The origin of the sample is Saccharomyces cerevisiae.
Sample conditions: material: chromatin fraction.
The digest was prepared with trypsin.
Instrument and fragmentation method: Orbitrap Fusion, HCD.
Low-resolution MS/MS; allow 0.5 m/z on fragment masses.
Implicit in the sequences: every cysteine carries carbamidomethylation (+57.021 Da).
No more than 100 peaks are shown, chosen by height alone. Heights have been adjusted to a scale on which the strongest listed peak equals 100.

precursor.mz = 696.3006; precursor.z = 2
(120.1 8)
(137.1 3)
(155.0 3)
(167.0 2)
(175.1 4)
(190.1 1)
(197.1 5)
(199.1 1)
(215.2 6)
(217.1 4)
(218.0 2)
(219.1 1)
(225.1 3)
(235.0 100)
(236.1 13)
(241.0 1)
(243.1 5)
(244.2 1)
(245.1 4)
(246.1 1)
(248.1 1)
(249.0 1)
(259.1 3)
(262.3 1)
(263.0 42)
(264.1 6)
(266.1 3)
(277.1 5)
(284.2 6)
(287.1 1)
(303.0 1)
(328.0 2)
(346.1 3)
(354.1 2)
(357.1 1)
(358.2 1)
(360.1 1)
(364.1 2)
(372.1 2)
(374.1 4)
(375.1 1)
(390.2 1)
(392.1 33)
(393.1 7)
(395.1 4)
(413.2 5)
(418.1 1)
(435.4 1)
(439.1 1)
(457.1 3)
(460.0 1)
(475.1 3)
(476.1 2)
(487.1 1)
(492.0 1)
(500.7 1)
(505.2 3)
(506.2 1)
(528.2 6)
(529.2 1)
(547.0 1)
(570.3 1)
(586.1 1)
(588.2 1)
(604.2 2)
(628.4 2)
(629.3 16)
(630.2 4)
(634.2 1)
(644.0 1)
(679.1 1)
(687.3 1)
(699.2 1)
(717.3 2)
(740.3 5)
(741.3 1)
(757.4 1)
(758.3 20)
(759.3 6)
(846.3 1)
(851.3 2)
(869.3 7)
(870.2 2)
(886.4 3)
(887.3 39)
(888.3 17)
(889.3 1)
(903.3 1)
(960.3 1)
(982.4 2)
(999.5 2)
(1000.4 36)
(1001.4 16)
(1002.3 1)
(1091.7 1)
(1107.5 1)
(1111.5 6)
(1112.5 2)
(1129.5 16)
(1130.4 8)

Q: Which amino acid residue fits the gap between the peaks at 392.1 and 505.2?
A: A gap of 113.1 fits leucine or isoleucine (L/I), residue mass 113.1.

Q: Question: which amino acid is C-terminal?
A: Lysine, K.

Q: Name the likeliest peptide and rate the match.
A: DFELEETDEEK[+8.0142]
Est. probability: 0.99
Lower-ranked matches: nothing close

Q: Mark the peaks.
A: 235.0 is a2 | 263.0 is b2 | 887.3 is y7 | 1000.4 is y8 | 392.1 is b3 | 758.3 is y6 | 888.3 is y7+i | 1001.4 is y8+i | 629.3 is y5 | 1129.5 is y9 | 1130.4 is y9+i | 120.1 is imm(F) | 393.1 is b3+i | 869.3 is y7-H2O | 759.3 is y6+i | 1111.5 is y9-H2O | 528.2 is y4 | 284.2 is y2 | 413.2 is y3 | 740.3 is y6-H2O | 374.1 is b3-H2O | 630.2 is y5+i | 395.1 is y3-H2O | 245.1 is b2-H2O | 266.1 is y2-H2O | 155.0 is y1 | 137.1 is y1-H2O | 505.2 is b4 | 364.1 is a3 | 982.4 is y8-H2O | 529.2 is y4+i | 375.1 is b3-H2O+i